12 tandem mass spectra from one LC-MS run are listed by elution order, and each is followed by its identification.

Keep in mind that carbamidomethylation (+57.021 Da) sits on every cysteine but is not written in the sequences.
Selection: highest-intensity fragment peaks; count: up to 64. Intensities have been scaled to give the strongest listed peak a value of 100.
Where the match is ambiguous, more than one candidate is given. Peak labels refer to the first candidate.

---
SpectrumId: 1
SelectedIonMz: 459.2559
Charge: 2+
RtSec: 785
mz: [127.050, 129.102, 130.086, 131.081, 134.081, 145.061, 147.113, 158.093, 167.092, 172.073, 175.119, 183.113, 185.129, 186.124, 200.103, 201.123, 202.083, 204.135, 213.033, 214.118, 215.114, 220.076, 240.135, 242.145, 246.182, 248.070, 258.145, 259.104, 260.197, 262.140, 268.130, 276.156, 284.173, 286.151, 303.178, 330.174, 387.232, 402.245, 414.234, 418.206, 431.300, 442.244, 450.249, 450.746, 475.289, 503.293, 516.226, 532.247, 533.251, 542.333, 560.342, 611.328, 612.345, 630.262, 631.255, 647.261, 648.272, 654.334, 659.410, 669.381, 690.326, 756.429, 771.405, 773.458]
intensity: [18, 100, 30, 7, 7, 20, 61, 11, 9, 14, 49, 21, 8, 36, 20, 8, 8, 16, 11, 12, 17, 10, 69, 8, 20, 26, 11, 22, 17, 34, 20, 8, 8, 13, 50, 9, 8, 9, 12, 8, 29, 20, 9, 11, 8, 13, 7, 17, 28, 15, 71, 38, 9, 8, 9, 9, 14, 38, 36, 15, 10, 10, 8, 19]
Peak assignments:
147.113  y1 +K
246.182  y2 +V
431.300  y4 +GK
560.342  y5 +E
659.410  y6 +V
773.458  y7 +N
387.232  y7++
145.061  b2 +GS
259.104  b3 +N
771.405  b8
129.102  y1-H2O
130.086  y1-NH3
542.333  y5-H2O
756.429  y7-NH3
127.050  b2-H2O
450.249  p-H2O++
450.746  p-NH3++
414.234  int VEGK
Hits:
#1 GSNVEGKVK	very high
Mods: none
Calculated mass: 916.4978 Da
Explained intensity: 38%
Bond coverage: 6 of 8
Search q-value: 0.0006

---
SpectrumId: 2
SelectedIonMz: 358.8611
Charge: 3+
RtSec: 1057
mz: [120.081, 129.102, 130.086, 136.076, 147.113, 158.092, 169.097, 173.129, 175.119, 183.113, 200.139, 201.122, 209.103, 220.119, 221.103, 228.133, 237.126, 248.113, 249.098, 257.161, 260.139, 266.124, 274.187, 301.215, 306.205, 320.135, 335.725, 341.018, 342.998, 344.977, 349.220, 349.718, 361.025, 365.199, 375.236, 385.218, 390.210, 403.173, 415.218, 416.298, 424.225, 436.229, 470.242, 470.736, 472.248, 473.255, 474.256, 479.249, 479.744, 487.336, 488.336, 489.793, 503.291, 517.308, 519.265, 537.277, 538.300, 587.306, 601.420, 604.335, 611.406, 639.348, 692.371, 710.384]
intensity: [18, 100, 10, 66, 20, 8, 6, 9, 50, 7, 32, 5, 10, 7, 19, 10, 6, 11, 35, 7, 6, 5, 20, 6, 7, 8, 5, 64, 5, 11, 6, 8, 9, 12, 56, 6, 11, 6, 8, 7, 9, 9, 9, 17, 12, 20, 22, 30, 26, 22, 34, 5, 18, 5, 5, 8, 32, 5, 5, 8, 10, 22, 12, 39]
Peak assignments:
175.119  y1 +R
274.187  y2 +V
375.236  y3 +T
538.300  y4 +Y
639.348  y5 +T
710.384  y6 +A
424.225  y7++ +H
228.133  b2 +VQ
365.199  b3 +H
436.229  b4 +A
537.277  b5 +T
158.092  y1-NH3
257.161  y2-NH3
692.371  y6-H2O
415.218  y7-H2O++
479.249  y8-H2O++
479.744  y8-NH3++
519.265  b5-H2O
260.139  b5-H2O++
200.139  a2
173.129  int TV-CO
183.113  int TV-H2O
201.122  int TV
209.103  int HA
266.124  int QH
136.076  immonium Y
Hits:
#1 VQHATYTVR	very high
Mods: none
Calculated mass: 1073.5618 Da
Explained intensity: 46%
Bond coverage: 7 of 8
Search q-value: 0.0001
Organism: Dicentrarchus labrax

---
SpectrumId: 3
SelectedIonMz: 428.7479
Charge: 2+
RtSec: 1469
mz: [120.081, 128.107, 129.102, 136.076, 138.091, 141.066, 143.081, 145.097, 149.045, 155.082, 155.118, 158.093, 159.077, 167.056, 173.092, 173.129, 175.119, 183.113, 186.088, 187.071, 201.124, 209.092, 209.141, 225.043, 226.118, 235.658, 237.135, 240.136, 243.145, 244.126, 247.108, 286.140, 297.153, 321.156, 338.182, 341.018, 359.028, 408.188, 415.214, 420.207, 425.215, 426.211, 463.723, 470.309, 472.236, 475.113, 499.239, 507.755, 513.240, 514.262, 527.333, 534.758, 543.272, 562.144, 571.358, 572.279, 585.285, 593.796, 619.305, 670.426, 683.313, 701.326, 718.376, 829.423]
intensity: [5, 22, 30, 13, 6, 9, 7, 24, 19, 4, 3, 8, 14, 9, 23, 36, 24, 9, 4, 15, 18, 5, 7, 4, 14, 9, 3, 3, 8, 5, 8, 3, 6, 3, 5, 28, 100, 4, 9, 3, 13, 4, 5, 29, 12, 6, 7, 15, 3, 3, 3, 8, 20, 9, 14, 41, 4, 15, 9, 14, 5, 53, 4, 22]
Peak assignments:
175.119  y1 +R
470.309  y4 +PVV
235.658  y4++
571.358  y5 +T
670.426  y6 +V
187.071  b2 +GE
286.140  b3 +V
158.093  y1-NH3
159.077  a2
Hits:
#1 GEVTPVVR	high
Mods: none
Calculated mass: 855.4814 Da
Explained intensity: 15%
Bond coverage: 4 of 7
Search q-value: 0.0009
Organism: Dicentrarchus labrax
Further peaks fit a co-eluting peptide: VTAANKEFSYR (3+), giving b2 201.124, y2 338.182, y3 425.215, y4 572.279, y5 701.326, y6 829.423

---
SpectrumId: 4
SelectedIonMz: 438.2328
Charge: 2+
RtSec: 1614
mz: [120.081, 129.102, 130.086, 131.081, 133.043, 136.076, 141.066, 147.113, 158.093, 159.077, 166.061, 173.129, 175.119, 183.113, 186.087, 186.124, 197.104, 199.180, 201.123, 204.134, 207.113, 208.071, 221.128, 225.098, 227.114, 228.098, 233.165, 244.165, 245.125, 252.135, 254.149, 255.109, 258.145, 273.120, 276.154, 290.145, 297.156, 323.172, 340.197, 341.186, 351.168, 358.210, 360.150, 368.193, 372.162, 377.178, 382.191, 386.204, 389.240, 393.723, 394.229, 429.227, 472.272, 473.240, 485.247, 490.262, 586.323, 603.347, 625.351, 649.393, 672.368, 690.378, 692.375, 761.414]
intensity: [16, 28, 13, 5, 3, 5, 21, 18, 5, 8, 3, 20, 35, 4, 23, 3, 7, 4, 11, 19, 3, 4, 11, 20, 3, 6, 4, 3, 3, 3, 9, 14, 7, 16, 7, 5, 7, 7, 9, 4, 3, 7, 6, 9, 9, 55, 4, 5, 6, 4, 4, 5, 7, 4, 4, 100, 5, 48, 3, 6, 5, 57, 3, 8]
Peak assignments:
175.119  y1 +R
290.145  y2 +D
377.178  y3 +S
490.262  y4 +I
603.347  y5 +L
690.378  y6 +S
761.414  y7 +A
186.087  b3 +GGA
273.120  b4 +S
386.204  b5 +L
586.323  b7 +IS
360.150  y3-NH3
473.240  y4-NH3
672.368  y6-H2O
255.109  b4-H2O
368.193  b5-H2O
158.093  a3
245.125  a4
358.210  a5
429.227  p-H2O++
131.081  int AS-CO
141.066  int AS-H2O
159.077  int AS
173.129  int SL-CO
183.113  int SL-H2O
201.123  int SL
Hits:
#1 GGASLISDR	very high
Mods: none
Calculated mass: 874.4508 Da
Explained intensity: 63%
Bond coverage: 7 of 8
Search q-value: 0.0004

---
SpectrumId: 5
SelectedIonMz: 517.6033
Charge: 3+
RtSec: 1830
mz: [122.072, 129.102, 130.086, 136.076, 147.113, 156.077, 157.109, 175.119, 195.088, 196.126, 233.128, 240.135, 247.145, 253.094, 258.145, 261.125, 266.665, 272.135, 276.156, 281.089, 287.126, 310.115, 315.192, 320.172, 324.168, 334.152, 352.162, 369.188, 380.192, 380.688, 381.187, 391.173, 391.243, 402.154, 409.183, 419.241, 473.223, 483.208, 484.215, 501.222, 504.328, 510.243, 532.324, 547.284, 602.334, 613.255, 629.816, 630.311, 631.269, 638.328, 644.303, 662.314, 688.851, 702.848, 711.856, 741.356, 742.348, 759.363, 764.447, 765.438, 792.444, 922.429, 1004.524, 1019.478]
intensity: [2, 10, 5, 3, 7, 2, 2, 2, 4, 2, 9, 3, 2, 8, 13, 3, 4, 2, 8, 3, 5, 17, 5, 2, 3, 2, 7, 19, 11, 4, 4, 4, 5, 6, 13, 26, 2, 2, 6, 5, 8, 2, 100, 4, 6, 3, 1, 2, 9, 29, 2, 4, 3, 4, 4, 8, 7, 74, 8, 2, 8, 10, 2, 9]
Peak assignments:
147.113  y1 +K
276.156  y2 +E
547.284  y4 +RD
662.314  y5 +D
759.363  y6 +P
922.429  y7 +Y
1019.478  y8 +P
510.243  y8++
320.172  b2 +RY
419.241  b3 +V
532.324  b4 +L
266.665  b4++
315.192  b5++ +P
792.444  b6 +Y
1004.524  b8 +PD
638.328  b10++ +RD
702.848  b11++ +E
129.102  y1-H2O
130.086  y1-NH3
258.145  y2-H2O
644.303  y5-H2O
741.356  y6-H2O
688.851  y11-H2O++
629.816  b10-NH3++
391.243  a3
504.328  a4
764.447  a6
233.128  int PY-CO
261.125  int PY
272.135  int DR
369.188  int PDR
484.215  int PDRD
613.255  int PDRDE
136.076  immonium Y
Hits:
#1 RYVLPYPDRDEK	very high
Mods: none
Calculated mass: 1549.7889 Da
Explained intensity: 74%
Bond coverage: 9 of 11
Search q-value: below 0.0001
Organism: Dicentrarchus labrax

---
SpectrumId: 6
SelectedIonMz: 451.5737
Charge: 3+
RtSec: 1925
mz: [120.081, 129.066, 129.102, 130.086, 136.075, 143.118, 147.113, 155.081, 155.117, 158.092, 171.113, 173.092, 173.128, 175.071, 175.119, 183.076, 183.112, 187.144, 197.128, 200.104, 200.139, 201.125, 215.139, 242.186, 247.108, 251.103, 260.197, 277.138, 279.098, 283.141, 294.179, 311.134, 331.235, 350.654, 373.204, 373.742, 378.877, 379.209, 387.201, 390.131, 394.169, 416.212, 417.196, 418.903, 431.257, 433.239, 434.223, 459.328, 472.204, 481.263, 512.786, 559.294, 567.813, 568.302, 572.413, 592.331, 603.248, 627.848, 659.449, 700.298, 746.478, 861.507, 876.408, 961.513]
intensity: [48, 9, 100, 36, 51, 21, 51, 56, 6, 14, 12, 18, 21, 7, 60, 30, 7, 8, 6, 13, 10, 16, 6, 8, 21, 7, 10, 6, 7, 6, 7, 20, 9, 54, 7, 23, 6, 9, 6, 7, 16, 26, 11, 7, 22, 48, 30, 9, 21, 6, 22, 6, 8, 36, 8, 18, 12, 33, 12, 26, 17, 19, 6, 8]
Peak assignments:
147.113  y1 +K
260.197  y2 +L
331.235  y3 +A
459.328  y4 +K
572.413  y5 +L
659.449  y6 +S
746.478  y7 +S
373.742  y7++
861.507  y8 +D
431.257  y8++
512.786  y9++ +Y
129.102  y1-H2O
130.086  y1-NH3
242.186  y2-H2O
567.813  y10-H2O++
568.302  y10-NH3++
183.076  b2-H2O
311.134  b3-H2O
173.092  a2
136.075  immonium Y
Hits:
#1 EAQYDSSLKALK	very high
Mods: none
Calculated mass: 1351.6983 Da
Explained intensity: 41%
Bond coverage: 9 of 11
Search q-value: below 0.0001
Organism: Dicentrarchus labrax

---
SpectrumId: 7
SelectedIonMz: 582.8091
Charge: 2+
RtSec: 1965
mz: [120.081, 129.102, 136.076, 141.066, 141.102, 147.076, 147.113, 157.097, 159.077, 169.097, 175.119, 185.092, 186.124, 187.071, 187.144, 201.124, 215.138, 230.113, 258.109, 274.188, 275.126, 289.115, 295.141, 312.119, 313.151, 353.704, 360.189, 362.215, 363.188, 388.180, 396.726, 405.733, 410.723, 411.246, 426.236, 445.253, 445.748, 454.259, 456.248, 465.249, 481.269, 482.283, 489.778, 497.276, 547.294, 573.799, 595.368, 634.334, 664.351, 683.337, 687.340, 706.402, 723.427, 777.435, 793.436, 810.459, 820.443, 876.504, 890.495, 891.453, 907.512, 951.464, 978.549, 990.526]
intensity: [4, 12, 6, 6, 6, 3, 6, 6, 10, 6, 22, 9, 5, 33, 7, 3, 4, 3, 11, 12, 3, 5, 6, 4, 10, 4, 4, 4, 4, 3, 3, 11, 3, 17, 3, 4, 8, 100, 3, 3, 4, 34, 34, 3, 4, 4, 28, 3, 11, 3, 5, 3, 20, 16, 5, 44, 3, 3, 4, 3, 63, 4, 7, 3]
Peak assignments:
147.113  y1 +K
363.188  y3 +TD
664.351  y6 +TTV
777.435  y7 +I
876.504  y8 +V
289.115  b3 +SSN
388.180  b4 +V
129.102  y1-H2O
147.076  a2
360.189  a4
573.799  p-H2O++
Hits:
#1 SSNVITTVTDK	high
Mods: none
Calculated mass: 1163.6034 Da
Explained intensity: 11%
Bond coverage: 5 of 10
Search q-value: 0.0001
Organism: Dicentrarchus labrax

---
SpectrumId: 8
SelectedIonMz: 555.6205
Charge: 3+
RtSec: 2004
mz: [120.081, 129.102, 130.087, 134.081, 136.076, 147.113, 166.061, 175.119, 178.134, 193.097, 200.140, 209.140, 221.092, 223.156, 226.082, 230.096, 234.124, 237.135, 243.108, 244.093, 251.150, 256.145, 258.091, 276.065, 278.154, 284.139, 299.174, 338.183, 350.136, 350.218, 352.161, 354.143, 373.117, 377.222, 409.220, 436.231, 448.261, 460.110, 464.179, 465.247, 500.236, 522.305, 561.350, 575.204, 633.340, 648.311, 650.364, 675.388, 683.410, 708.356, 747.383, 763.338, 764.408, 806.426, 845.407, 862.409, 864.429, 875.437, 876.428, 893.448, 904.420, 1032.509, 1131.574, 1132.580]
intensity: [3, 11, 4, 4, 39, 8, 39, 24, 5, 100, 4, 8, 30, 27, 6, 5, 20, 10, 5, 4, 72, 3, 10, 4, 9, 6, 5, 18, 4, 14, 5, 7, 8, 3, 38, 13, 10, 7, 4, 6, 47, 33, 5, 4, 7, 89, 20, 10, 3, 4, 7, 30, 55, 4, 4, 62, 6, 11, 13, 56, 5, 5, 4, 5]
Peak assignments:
175.119  y1 +R
1032.509  y10
1131.574  y11 +V
251.150  b2 +HL
223.156  a2
1132.580  y11 13C
Hits:
#1 HLPWVGDGSNAEVKR	high
Mods: none
Calculated mass: 1663.8431 Da
Explained intensity: 12%
Bond coverage: 4 of 14
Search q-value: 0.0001
Organism: Dicentrarchus labrax

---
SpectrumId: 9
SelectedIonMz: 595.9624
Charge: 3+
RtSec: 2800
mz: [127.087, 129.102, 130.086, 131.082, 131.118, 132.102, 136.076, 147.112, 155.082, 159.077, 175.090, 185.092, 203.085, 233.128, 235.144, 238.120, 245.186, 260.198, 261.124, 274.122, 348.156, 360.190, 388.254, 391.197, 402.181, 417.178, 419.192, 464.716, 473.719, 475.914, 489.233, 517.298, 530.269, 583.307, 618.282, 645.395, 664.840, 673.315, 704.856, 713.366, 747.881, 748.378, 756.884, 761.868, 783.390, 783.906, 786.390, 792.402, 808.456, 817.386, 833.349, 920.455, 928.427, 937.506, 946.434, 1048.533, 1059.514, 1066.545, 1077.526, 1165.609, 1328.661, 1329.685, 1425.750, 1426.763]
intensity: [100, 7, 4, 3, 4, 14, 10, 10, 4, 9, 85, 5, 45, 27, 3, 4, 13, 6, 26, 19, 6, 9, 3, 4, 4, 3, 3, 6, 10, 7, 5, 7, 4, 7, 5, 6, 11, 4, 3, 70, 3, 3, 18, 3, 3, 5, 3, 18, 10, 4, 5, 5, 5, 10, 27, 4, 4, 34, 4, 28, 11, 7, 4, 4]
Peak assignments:
147.112  y1 +K
260.198  y2 +L
388.254  y3 +Q
517.298  y4 +E
645.395  y5 +K
808.456  y6 +Y
937.506  y7 +E
1066.545  y8 +E
1165.609  y9 +V
583.307  y9++
1328.661  y10 +Y
664.840  y10++
713.366  y11++ +P
756.884  y12++ +S
792.402  y13++ +A
203.085  b2 +AM
274.122  b3 +A
129.102  y1-H2O
130.086  y1-NH3
1048.533  y8-H2O
704.856  y11-NH3++
747.881  y12-H2O++
748.378  y12-NH3++
783.390  y13-H2O++
175.090  a2
131.082  int AS-CO
159.077  int AS
185.092  int SP
233.128  int PY-CO
261.124  int PY
348.156  int SPY
360.190  int PYV
419.192  int ASPY
489.233  int PYVE
136.076  immonium Y
Hits:
#1 AMASPYVEEYKEQLK	very high
Mods: none
Calculated mass: 1784.8655 Da
Explained intensity: 66%
Bond coverage: 13 of 14
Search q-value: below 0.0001
Organism: Dicentrarchus labrax

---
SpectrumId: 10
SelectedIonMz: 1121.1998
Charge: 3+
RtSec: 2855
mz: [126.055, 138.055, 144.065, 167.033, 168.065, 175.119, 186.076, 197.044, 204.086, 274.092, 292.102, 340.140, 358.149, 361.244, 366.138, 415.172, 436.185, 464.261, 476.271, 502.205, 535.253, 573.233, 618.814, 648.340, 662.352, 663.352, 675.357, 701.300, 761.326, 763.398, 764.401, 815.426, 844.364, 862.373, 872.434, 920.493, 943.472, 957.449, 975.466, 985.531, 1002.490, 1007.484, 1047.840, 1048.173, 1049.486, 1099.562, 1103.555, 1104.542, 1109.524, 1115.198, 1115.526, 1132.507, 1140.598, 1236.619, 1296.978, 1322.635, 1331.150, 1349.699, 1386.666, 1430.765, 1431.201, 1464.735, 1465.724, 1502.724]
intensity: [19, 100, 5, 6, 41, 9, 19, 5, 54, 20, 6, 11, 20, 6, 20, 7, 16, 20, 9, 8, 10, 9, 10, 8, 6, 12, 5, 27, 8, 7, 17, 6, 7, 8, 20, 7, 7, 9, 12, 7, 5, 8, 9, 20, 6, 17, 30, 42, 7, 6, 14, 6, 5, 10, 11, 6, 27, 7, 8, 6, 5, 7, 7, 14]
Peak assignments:
175.119  y1 +R
464.261  y4 +AAF
815.426  y7 +HVD
872.434  y8 +G
985.531  y9 +I
1099.562  y10 +N
1236.619  y11 +H
618.814  y11++
1349.699  y12 +I
675.357  y12++
1464.735  y13 +D
1331.150  y23++
1502.724  y27++
1047.840  y28+++ +H
358.149  b3 +GYH
415.172  b4 +G
502.205  b5 +S
573.233  b6 +A
701.300  b7 +Q
1322.635  y23-NH3++
1386.666  y24-NH3++
340.140  b3-H2O
1115.198  p-H2O+++
1115.526  p-NH3+++
1048.173  y28+++ 13C
Hits:
#1 GYHGSAQPSNEHFKELDDIHNIGHVDAAFR	high
Mods: none
Calculated mass: 3360.5660 Da
Explained intensity: 34%
Bond coverage: 15 of 29
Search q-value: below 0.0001

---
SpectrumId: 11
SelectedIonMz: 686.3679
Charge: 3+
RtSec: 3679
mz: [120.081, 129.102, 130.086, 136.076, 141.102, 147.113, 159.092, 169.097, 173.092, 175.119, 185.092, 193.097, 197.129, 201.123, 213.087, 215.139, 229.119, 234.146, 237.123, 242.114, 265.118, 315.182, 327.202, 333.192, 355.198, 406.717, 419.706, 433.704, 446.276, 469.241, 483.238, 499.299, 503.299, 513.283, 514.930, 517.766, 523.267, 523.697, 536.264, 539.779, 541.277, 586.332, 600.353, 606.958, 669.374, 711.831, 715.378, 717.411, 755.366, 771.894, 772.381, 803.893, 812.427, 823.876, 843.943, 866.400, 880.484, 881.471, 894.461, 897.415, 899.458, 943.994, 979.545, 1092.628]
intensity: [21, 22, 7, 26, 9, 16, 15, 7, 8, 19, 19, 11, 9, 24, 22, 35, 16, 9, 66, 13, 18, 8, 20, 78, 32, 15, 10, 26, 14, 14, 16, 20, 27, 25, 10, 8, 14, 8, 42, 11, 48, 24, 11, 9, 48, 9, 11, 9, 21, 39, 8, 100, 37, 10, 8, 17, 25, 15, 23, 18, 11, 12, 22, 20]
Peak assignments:
147.113  y1 +K
234.146  y2 +S
717.411  y6
880.484  y7 +Y
979.545  y8 +V
1092.628  y9 +L
229.119  b2 +VE
866.400  b7
433.704  b7++
483.238  b8++ +V
539.779  b9++ +L
129.102  y1-H2O
130.086  y1-NH3
201.123  a2
136.076  immonium Y
Hits:
#1 VEQKEDHVLVYIQELSK	very high
Mods: none
Calculated mass: 2056.0841 Da
Explained intensity: 20%
Bond coverage: 8 of 16
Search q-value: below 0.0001
Organism: Dicentrarchus labrax

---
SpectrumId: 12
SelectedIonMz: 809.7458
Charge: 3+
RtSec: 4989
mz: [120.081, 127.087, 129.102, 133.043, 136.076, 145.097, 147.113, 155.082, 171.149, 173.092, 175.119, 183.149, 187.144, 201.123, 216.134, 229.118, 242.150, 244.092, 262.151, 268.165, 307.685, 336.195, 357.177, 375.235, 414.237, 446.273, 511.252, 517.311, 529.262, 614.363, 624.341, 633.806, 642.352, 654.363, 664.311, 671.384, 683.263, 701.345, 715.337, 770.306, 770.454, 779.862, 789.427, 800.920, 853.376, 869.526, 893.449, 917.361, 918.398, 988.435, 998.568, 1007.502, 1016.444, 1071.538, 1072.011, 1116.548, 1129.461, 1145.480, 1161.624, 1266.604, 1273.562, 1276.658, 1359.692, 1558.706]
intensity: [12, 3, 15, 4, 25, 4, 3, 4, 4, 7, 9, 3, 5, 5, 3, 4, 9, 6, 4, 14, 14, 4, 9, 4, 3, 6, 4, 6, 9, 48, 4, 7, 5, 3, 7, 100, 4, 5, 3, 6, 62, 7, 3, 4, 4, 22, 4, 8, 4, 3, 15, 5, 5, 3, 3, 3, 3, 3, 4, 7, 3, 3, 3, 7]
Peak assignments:
175.119  y1 +R
262.151  y2 +S
375.235  y3 +L
446.273  y4 +A
517.311  y5 +A
614.363  y6 +P
307.685  y6++
671.384  y7 +G
336.195  y7++
770.454  y8 +V
869.526  y9 +V
998.568  y10 +E
1161.624  y11 +Y
1276.658  y12 +D
893.449  y16++
1007.502  y18++ +DI
1071.538  y19++ +Q
173.092  b2 +AT
414.237  b4 +IQ
529.262  b5 +D
642.352  b6 +I
1266.604  b11
633.806  b11++
715.337  b12++ +Y
1558.706  b13 +E
779.862  b13++
654.363  y7-NH3
1359.692  y13-CH4SO
155.082  b2-H2O
268.165  b3-H2O
511.252  b5-H2O
624.341  b6-H2O
145.097  a2
201.123  int LS
216.134  int SK
229.118  int DI
242.150  int IQ
244.092  int QD
357.177  int IQD
120.081  immonium F
136.076  immonium Y
Hits:
#1 ATIQDIFSKM(ox)DYEVVGPAALSR	very high
Mods: oxidation on M10
Calculated mass: 2426.2152 Da
Explained intensity: 82%
Bond coverage: 17 of 21
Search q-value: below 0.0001
Organism: Dicentrarchus labrax

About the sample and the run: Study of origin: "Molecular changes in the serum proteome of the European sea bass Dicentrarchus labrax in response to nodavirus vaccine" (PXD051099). The sample derives from Dicentrarchus labrax. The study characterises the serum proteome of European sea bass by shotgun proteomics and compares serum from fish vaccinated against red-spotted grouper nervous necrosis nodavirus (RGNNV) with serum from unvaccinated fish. Sample details: material: blood serum. Proteolysis was carried out with trypsin. Source instrument: Orbitrap Exploris 480.